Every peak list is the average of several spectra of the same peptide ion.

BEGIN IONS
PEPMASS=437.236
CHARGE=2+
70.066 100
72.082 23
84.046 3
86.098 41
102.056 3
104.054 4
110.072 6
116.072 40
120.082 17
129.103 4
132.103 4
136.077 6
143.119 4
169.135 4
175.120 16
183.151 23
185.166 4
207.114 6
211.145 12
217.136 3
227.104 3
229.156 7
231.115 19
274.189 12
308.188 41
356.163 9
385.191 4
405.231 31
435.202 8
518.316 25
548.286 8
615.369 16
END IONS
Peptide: Q[-17.0265]FPLMVR, 0.99
Mods: cyclisation to pyroglutamate on Q1
Cleavages seen: 5 of 6
Residues whose order the peaks leave open: Q1-F2
Peak labels: 175.12 = y1 | 274.19 = y2 | 405.23 = y3 | 518.32 = y4 | 615.37 = y5 | 308.19 = y5²⁺ | 356.16 = b3 | 84.05 = a1 | 231.12 = a2 | 183.15 = internal-PL-CO | 211.15 = internal-PL | 70.07 = imm P | 72.08 = imm V | 86.10 = imm L/I | 104.05 = imm M | 120.08 = imm F

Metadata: Biological source: Escherichia coli. For these spectra the fragmentation method was HCD.